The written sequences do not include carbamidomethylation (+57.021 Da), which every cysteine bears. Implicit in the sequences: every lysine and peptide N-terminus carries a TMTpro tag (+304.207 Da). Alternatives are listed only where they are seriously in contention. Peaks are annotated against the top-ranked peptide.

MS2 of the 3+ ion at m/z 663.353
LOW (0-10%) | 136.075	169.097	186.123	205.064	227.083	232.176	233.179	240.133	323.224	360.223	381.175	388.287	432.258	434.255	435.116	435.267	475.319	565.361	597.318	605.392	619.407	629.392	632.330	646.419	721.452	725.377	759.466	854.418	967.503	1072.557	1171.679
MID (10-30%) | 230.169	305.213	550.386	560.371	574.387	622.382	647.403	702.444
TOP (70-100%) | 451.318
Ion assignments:
y1 +K: 451.318
y3 +GG: 565.361
y4 +G: 622.382
y5 +V: 721.452
b2 +GI: 475.319
b3 +V: 574.387
b4 +Q: 702.444
b5 +G: 759.466
b8-CH4SO: 1072.557
int. GM(ox): 205.064
int. GM(ox)DD: 435.116
intact tag: 305.213
Assignment: GIVQGM(ox)DDMVGGGK (0.65); GIVQGMDDM(ox)VGGGK (0.30)
These differ only in where the modification sits.
Observed mass: 1987.037 Da

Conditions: Proteins were cut into peptides with trypsin. Instrument used: Orbitrap Exploris 480. Fragment m/z values are singly charged equivalents where a charge could be assigned, and as recorded otherwise.